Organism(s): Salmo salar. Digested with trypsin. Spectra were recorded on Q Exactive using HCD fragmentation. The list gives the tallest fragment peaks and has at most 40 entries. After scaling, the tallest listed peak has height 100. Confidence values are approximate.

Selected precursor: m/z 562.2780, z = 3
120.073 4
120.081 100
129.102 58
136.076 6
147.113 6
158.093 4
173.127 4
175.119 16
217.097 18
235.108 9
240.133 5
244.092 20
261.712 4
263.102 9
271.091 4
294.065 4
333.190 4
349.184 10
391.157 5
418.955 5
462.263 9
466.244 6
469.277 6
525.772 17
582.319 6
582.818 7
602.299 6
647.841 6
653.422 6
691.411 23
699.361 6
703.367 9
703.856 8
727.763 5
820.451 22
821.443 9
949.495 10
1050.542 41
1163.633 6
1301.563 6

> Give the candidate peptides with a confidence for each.
1. FDQMLTEEKTISSR (0.99)

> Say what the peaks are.
imm. F at 120.08; y1-NH3 at 158.09; y1 at 175.12; a2 at 235.11; int(DQ) at 244.09; b2 at 263.10; y3 at 349.18; b3 at 391.16; y4 at 462.26; y8-H2O^2 at 466.24; y9^2 at 525.77; y10^2 at 582.32; y10^2 M+1 at 582.82; y11^2 at 647.84; y6 at 691.41; y7 at 820.45; y8 at 949.50; y9 at 1050.54; y10 at 1163.63

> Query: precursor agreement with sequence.
Since the calculated m/z is 562.2785, the error works out to -1.0 ppm.

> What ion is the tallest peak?
m/z 120.081 is due to imm. F, that is, the immonium ion of phenylalanine.

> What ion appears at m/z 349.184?
mz=349.184; ion=y3; description=the last 3 residues (SSR), charge 1+